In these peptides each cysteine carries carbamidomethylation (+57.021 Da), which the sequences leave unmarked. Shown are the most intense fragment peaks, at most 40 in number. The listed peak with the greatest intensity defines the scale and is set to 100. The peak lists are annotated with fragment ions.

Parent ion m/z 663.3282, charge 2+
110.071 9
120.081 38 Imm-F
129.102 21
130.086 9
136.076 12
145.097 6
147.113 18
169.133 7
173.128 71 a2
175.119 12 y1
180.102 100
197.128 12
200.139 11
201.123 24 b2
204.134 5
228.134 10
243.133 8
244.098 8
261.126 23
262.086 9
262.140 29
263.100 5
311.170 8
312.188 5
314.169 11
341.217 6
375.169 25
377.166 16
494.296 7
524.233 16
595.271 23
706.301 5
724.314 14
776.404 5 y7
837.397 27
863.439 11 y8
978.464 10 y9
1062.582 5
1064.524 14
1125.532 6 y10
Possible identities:
- SLFDSLCASVAR 90%
PTMs: only the fixed ones; Calculated mass: 1324.6445 Da; Share of listed intensity explained: 27%; Backbone bonds with an ion: 5 of 11; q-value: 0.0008; Precursor neutral mass: 1324.642 Da; Residues the ladder does not order: S1-L2, L6-A11
Likely interfering peptide: LM[Oxidation]NILEAFDDK [z=2] - y1 (147.113), b2 (261.126), y2 (262.140), b3 (375.169), y3 (377.166), y4 (524.233), y5 (595.271), y6 (724.314), y7 (837.397), y9 (1064.524)

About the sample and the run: Organisms in this study: Spodoptera frugiperda and Trichoplusia ni. Recorded for this sample: strain: Sf21; material: cells; extract: tryptic peptides, high pH reversed-phase prefractionated; method: MaxQuant Andromeda peak list, HCD FTMS. Digested with trypsin. Fragments with a clear isotope pattern were recalculated as singly charged ions.